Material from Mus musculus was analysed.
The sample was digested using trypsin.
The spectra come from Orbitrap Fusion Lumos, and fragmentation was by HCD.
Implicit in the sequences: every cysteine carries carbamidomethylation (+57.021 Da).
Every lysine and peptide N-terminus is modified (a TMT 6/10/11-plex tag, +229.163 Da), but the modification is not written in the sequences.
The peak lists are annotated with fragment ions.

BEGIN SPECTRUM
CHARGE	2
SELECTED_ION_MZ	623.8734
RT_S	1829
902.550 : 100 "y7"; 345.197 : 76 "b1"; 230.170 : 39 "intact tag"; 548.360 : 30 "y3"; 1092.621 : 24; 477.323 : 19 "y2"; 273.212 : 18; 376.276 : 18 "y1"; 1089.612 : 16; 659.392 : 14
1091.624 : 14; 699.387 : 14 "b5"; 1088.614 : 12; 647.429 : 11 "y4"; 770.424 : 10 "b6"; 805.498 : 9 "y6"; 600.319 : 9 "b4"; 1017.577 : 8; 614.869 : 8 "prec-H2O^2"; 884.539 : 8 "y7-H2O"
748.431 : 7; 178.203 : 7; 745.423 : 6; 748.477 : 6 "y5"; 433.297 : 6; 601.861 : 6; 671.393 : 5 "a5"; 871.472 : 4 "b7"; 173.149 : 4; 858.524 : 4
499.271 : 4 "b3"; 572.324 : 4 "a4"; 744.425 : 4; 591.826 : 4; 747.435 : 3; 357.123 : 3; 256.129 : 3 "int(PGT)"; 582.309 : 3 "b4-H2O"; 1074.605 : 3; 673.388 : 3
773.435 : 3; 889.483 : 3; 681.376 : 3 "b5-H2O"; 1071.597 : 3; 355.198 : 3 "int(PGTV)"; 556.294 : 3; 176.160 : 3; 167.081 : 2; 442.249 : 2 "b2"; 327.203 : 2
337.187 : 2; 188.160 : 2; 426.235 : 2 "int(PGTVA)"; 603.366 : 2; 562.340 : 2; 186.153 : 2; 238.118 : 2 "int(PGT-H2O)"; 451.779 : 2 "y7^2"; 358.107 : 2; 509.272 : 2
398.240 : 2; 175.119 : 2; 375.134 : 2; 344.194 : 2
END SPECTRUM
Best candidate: DPGTVATK (0.99)
Theoretical neutral mass: 1245.7334 Da
Mass error: -1.0 ppm
Backbone bonds with an ion: 7 of 7
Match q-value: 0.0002
Protein match: Signal transducing adapter molecule 1 (Stam, P70297)
Measured neutral mass: 1245.732 Da